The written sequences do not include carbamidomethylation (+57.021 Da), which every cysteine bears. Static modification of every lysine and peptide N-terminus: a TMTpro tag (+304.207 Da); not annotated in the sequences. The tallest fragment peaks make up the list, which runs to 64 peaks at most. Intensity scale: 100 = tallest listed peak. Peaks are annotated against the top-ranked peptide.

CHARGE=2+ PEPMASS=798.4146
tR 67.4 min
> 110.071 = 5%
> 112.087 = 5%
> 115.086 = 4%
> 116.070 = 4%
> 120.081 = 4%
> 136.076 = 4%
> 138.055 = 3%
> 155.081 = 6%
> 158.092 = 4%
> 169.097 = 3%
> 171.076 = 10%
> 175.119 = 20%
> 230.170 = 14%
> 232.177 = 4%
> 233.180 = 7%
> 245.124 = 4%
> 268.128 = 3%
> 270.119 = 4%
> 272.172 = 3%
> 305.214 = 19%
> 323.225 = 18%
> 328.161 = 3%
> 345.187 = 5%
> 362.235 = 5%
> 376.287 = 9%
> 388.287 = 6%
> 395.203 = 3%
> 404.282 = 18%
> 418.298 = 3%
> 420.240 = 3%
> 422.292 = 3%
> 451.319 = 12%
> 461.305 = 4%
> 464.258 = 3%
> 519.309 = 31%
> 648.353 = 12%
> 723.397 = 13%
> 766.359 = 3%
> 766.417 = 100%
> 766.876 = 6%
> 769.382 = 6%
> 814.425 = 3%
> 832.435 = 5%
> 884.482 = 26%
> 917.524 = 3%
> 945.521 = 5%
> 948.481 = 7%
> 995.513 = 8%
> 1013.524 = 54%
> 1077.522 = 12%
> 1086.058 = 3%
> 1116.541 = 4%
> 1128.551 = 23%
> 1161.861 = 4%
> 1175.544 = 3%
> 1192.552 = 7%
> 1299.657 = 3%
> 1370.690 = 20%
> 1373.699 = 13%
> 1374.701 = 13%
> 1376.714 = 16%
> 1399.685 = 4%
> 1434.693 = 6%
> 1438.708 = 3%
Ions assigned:
112.087	immonium R-NH3
158.092	y_1-NH3
175.119	y_1
245.124	y_2-NH3
305.214	whole tag
345.187	y_3-CH4SO
376.287	a_1
404.282	b_1
519.309	b_2
648.353	b_3
766.417	parent-CH4SO(2+)
814.425	b_5-H2O
832.435	b_5
884.482	y_8-CH4SO
917.524	a_6
945.521	b_6
948.481	y_8
1013.524	y_9-CH4SO
1077.522	y_9
1128.551	y_10-CH4SO
1192.552	y_10
Potential peptides: {"VN[+0.9840]EPSILEM[+15.9949]SR": "near certain, 99%"}
Mods: deamidation on N2 and oxidation on M9
Formula: C61[13C]7H115N15[15N]2O24S
Mass error: -3.2 ppm
Bond coverage: 6 of 10
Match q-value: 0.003
Species: Homo sapiens
Observed mass: 1594.815 Da
Order not fixed by the main ion series: P4-S5, L7-S10

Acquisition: The sample was taken from Homo sapiens. Peptides were generated by digestion with trypsin. Peptides were fragmented with HCD and the spectra were recorded on Orbitrap Exploris 480.